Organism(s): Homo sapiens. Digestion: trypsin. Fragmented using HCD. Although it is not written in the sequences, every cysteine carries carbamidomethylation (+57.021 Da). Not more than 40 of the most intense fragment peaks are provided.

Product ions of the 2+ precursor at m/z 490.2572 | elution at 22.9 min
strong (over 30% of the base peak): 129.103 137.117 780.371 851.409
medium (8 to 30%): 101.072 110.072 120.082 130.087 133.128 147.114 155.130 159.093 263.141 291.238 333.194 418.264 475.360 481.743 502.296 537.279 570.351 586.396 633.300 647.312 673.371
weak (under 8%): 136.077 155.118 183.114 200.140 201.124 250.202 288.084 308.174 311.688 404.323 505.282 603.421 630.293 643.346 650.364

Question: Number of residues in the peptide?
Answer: The peptide is 8 residues long.

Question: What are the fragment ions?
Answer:
147.11: y1
333.19: y2
633.30: y5
780.37: y6
851.41: y7
200.14: b2
647.31: b6
129.10: y1-H2O
130.09: y1-NH3
183.11: b2-NH3
630.29: b6-NH3
481.74: precursor-NH3 2+
120.08: imm(F)
159.09: imm(W)

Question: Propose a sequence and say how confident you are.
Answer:
- KAFGNEWK	almost certain

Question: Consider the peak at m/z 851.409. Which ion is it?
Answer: The ion at m/z 851.409 is y7, corresponding to the last 7 residues (AFGNEWK), charge 1+.

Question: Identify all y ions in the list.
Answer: y1, y2, y5, y6 and y7.